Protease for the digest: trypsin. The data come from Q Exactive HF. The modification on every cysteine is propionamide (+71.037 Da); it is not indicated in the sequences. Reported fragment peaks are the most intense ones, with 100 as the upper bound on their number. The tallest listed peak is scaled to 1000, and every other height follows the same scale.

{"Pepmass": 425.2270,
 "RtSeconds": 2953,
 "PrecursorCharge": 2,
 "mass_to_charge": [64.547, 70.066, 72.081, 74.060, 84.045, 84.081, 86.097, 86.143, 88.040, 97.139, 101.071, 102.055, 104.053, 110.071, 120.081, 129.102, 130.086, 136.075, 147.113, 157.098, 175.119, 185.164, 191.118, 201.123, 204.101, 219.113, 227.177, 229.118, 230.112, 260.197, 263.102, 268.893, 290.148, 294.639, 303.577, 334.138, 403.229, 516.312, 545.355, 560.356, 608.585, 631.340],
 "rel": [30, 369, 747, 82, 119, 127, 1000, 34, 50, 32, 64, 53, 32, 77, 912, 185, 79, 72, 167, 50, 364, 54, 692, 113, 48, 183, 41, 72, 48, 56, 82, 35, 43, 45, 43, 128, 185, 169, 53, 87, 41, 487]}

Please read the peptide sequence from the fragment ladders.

The precursor sits at m/z 425.2270 with charge 2+, so the neutral mass is 848.439 Da.

y series, C-terminal end first, starting from the mass of water plus a proton (19.018):
y1 175.119: +156.101 = R
y2 290.148: +115.029 = D
y3 403.229: +113.081 = L/I
y4 516.312: +113.083 = L/I
y5 631.340: +115.028 = D
How far from the last y ion to MH+? 218.11 = perhaps A + F (order unknown)

b fragments, read from the N-terminus, starting with one proton (1.007):
b2 219.113: +218.106 = perhaps A + F (order unknown)
b3 334.138: +115.025 = D

That gives {218.106}DLLDR; these steps do not settle the rest. Leu and Ile weigh the same, so both are written L.

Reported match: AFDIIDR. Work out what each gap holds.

The gap of 218.106 is AF, calculated 218.106.
Calculated mass 848.439 Da; observed 848.439 Da.

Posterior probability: 0.98
Fragment assignments: y1 175.119, y2 290.148, y3 403.229, y4 516.312, y5 631.340, b2 219.113, b3 334.138, a2 191.118, internal DI-CO 201.123, internal II 227.177, internal DI 229.118, internal FD 263.102, immonium L/I 86.097, immonium D 88.040, immonium F 120.081